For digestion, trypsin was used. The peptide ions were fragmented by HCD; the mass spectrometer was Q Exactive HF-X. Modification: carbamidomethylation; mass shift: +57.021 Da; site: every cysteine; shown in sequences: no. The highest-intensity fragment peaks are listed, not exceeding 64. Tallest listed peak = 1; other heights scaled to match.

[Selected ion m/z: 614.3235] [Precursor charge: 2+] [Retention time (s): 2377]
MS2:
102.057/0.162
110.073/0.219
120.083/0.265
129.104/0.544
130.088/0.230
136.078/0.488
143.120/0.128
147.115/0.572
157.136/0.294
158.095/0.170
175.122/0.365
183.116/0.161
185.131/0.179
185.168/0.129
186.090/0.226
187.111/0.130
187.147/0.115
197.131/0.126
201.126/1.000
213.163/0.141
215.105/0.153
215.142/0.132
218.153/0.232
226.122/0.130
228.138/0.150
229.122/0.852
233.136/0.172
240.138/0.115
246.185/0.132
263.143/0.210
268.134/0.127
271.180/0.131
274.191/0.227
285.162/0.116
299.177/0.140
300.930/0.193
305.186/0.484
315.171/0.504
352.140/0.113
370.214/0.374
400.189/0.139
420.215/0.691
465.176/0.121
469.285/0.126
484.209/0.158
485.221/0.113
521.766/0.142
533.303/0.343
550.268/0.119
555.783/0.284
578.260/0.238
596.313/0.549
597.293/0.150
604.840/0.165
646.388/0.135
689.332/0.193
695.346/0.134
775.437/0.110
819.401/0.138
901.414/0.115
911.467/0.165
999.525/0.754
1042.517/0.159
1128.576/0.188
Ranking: {"VEAH[+15.9949]ELIDSAK": "75%", "anything else": "25%"}
Neutral mass: 1226.632 Da
Peak labels: 102.057 is E immonium, 110.073 is H immonium, 129.104 is y1-H2O, 130.088 is y1-NH3, 147.115 is y1, 201.126 is a2, 218.153 is y2, 229.122 is b2, 305.186 is y3, 420.215 is y4, 533.303 is y5, 555.783 is y10-H2O 2+, 646.388 is y6, 695.346 is b6, 775.437 is y7, 911.467 is y8-NH3, 999.525 is y9, 1128.576 is y10